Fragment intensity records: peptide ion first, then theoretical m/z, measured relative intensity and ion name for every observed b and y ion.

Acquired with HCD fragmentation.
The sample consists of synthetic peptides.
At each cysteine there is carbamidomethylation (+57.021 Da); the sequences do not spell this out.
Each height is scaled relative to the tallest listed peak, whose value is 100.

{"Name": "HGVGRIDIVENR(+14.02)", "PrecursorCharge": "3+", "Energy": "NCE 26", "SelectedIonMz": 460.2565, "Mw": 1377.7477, "mz_values": [189.135,195.088,254.143,294.156,303.178,368.198,424.741,432.220,474.275,531.289,538.796,543.307,592.841,595.817,621.352,644.373,759.400], "intensity_values": [2,7,2,1,10,25,3,4,4,4,10,6,19,2,100,11,1], "ann": ["y1","b2","b5²⁺","b3","y2","b7²⁺","b8²⁺","y3","b9²⁺","y4","b10²⁺","y9²⁺","y10²⁺","b11²⁺","y11²⁺","y5","y6"]}

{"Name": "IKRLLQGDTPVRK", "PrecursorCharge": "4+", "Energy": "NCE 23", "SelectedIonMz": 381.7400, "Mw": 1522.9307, "mz_values": [147.113,242.186,250.171,300.695,303.214,312.731,376.761,386.719,402.282,405.271,428.258,450.749,459.949,462.785,470.956,499.335,511.371,513.309,600.383], "intensity_values": [2,2,35,58,8,6,4,10,15,4,25,8,10,81,100,40,4,21,4], "ann": ["y1","b2","y4²⁺","y5²⁺","y2","b5²⁺","b6²⁺","y7²⁺","y3","b7²⁺","y11³⁺","y8²⁺","b12³⁺","b8²⁺","y12³⁺","y4","b4","b9²⁺","y5"]}

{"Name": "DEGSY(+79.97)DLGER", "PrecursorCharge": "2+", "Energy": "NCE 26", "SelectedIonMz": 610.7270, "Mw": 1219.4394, "mz_values": [175.119,245.077,302.098,304.162,361.183,389.130,460.181,474.267,488.692,553.214,589.294,747.187,832.324,860.271,919.356,976.377,1046.335], "intensity_values": [10,49,16,5,36,6,14,19,100,6,19,3,36,1,26,100,1], "ann": ["y1","b2","b3","y2","y3","b4","y7²⁺","y4","y8²⁺","y9²⁺","y5","b6","y6","b7","y7","y8","b9"]}

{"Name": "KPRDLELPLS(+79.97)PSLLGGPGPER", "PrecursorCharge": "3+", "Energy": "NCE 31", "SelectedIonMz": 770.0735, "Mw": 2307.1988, "mz_values": [175.119,226.155,401.214,426.751,475.277,531.819,540.296,555.289,612.310,669.331,707.361,728.863,739.410,763.903,782.416,785.405,852.494,895.500,982.532,1062.631,1079.584], "intensity_values": [13,7,10,15,15,7,25,22,22,100,8,20,19,10,62,8,94,20,25,14,38], "ann": ["y1","b2","y3","b7²⁺","b8²⁺","b9²⁺","y11²⁺","y5","y6","y7","b12²⁺","y14²⁺","b6","b13²⁺","y8","y15²⁺","b7","y9","y10","b9","y11"]}

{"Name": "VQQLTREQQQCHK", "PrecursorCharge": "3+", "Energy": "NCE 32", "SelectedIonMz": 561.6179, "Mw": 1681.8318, "mz_values": [147.113,228.134,284.172,356.193,444.202,557.265,572.261,607.788,664.330,728.360,792.389,957.421,1239.644], "intensity_values": [3,21,5,4,3,4,2,16,37,100,17,2,2], "ann": ["y1","b2","y2","b3","y3","y8²⁺","y4","y9²⁺","y10²⁺","y11²⁺","y12²⁺","y7","b10"]}

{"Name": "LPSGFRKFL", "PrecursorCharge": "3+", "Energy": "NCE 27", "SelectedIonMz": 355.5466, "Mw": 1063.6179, "mz_values": [132.102,279.170,355.198,384.232,427.748,467.269,476.274,710.435,767.456,854.488], "intensity_values": [9,8,4,11,57,5,100,5,40,100], "ann": ["y1","y2","b4","y6²⁺","y7²⁺","b8²⁺","y8²⁺","y5","y6","y7"]}

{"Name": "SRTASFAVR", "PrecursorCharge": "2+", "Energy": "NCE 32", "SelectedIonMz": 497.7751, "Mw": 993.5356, "mz_values": [175.119,244.140,274.187,345.224,361.185,454.259,492.293,503.257,579.325,650.362,721.363,751.410,820.431], "intensity_values": [77,10,3,5,14,5,13,5,32,47,98,100,42], "ann": ["y1","b2","y2","y3","b7²⁺","y8²⁺","y4","b5","y5","y6","b7","y7","b8"]}